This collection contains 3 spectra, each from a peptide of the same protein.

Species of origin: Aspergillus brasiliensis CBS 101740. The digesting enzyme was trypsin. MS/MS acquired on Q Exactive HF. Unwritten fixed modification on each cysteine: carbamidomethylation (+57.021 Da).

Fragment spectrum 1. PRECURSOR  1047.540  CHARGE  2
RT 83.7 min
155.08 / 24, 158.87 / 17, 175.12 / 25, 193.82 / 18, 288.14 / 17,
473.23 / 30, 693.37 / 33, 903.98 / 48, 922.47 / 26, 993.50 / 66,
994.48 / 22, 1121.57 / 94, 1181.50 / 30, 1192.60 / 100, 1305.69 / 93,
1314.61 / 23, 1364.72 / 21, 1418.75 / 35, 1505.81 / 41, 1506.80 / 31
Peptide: WTPGFSLLAQATQGFSQVR (99%)
Peak assignments: 155.08 internal PG | 175.12 y1 | 288.14 b2 | 693.37 y6 | 903.98 y17 2+ | 922.47 y8 | 993.50 y9 | 1121.57 y10 | 1192.60 y11 | 1305.69 y12 | 1505.81 y14

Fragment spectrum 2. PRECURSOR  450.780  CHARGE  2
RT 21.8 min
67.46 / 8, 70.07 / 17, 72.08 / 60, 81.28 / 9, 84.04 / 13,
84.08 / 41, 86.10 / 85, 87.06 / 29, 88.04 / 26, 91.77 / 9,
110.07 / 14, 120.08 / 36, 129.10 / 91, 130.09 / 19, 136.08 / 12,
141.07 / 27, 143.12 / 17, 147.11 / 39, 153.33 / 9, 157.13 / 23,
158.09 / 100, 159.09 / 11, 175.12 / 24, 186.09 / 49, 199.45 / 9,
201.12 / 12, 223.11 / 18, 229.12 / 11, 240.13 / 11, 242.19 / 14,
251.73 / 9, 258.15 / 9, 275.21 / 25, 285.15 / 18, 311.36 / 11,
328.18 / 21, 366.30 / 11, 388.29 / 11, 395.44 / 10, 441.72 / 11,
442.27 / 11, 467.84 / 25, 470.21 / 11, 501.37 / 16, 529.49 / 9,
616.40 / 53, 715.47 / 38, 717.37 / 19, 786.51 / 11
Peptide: NAVDLLKK (99%)
Peak assignments: 72.08 immonium V | 84.08 immonium K-NH3 | 86.10 immonium L/I | 87.06 a1 | 88.04 immonium D | 129.10 y1-H2O | 130.09 y1-NH3 | 147.11 y1 | 158.09 a2 | 186.09 b2 | 201.12 internal DL-CO | 229.12 internal DL | 242.19 internal LK | 275.21 y2 | 285.15 b3 | 328.18 internal VDL | 388.29 y3 | 501.37 y4 | 616.40 y5 | 715.47 y6 | 786.51 y7

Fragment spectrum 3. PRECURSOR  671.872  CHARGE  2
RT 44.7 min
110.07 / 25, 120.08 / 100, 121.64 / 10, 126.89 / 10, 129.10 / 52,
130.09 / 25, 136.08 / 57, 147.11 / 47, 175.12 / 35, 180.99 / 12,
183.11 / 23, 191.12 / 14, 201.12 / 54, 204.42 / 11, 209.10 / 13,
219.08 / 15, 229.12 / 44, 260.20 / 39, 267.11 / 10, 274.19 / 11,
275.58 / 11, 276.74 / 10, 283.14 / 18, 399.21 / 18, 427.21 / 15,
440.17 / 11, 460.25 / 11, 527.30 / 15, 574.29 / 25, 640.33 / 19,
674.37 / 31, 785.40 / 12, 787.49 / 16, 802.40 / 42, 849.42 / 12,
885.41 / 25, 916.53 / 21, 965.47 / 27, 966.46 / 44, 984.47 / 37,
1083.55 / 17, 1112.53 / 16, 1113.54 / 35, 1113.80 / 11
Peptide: FAAHELSEVVLK (99%)
Peak assignments: 110.07 immonium H | 120.08 immonium F | 129.10 y1-H2O | 130.09 y1-NH3 | 147.11 y1 | 191.12 a2 | 260.20 y2 | 399.21 a4 | 427.21 b4 | 527.30 y9 2+ | 787.49 y7 | 885.41 b8 | 916.53 y8 | 966.46 b9-H2O | 984.47 b9 | 1083.55 b10
Another precursor seems to contribute: EVFYEVNGEVR (2+), giving 175.12 y1 | 229.12 b2 | 274.19 y2 | 460.25 y4 | 574.29 y5 | 802.40 y7 | 965.47 y8 | 1112.53 y9

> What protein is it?
Cytochrome b-c1 complex subunit 2, mitochondrial (ASPBRDRAFT_56991, A0A1L9UC73).

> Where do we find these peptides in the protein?
FAAHELSEVVLK (146-157), WTPGFSLLAQATQGFSQVR (306-324), NAVDLLKK (355-362).

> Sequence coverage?
Residue count: 39 covered of 459 total (8%).